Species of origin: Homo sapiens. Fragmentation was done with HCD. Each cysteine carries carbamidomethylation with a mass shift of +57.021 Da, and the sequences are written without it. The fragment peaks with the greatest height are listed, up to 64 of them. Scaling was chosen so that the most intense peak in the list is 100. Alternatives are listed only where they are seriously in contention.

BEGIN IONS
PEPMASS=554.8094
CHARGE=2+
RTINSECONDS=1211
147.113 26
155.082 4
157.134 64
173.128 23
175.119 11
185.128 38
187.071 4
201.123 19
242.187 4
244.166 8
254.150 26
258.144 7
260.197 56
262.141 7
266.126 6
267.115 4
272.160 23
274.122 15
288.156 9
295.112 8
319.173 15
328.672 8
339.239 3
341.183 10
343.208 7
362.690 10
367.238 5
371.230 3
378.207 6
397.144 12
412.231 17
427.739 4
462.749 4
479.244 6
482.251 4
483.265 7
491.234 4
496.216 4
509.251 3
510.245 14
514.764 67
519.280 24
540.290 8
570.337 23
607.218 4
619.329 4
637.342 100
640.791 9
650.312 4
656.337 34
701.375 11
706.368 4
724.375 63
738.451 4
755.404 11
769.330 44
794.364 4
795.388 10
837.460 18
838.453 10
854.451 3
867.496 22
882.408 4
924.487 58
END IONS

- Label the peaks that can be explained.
  147.113 y1+ | 412.231 y3+ | 483.265 y4+ | 540.290 y5+ | 637.342 y6+ | 319.173 y6++ | 724.375 y7+ | 362.690 y7++ | 837.460 y8+ | 924.487 y9+ | 462.749 y9++ | 185.128 b2+ | 272.160 b3+ | 258.144 y2-NH3+ | 706.368 y7-H2O+ | 254.150 b3-H2O+ | 367.238 b4-H2O+ | 157.134 a2+ | 244.166 a3+ | 155.082 internal-PG | 173.128 internal-LS-CO | 201.123 internal-LS | 266.126 internal-HQ | 288.156 internal-SLS | 491.234 internal-PGAHQ

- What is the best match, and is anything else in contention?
    ALSLSPGAHQK [0.99]

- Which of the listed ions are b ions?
  b2 and b3.